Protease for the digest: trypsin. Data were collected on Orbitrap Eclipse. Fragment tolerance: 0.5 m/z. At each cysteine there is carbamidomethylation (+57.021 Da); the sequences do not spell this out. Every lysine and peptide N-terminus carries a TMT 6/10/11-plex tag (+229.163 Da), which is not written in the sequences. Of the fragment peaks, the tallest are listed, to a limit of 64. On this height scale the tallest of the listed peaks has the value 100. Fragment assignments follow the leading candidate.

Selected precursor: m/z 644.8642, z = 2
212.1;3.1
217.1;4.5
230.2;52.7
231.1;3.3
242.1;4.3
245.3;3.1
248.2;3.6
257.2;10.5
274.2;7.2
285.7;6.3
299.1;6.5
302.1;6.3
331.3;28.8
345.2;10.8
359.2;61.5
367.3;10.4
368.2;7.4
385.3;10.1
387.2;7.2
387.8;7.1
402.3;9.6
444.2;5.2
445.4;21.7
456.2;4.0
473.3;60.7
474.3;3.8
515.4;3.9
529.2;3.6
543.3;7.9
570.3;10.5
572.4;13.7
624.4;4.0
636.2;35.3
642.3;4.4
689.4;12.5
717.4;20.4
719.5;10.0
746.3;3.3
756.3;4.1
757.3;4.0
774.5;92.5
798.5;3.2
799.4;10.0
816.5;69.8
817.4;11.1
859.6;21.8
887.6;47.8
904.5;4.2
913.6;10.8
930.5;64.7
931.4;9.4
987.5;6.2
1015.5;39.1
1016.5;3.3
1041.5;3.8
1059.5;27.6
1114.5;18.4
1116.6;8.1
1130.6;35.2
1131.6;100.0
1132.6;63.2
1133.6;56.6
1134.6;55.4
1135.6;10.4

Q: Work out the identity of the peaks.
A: 274.2 y2 +VR; 402.3 y3 +Q; 515.4 y4 +I; 572.4 y5 +G; 719.5 y6 +F; 816.5 y7 +P; 930.5 y8 +N; 359.2 b1 +E; 473.3 b2 +N; 570.3 b3 +P; 717.4 b4 +F; 774.5 b5 +G; 887.6 b6 +I; 1015.5 b7 +Q; 1114.5 b8 +V; 257.2 y2-NH3; 385.3 y3-NH3; 798.5 y7-H2O; 799.4 y7-NH3; 913.6 y8-NH3; 456.2 b2-NH3; 756.3 b5-H2O; 331.3 a1; 445.4 a2; 689.4 a4; 746.3 a5; 987.5 a7; 636.2 parent-H2O++; 474.3 b2 isotope; 817.4 y7 isotope; 931.4 y8 isotope; 1016.5 b7 isotope

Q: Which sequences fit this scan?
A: ENPFGIQVR (0.99)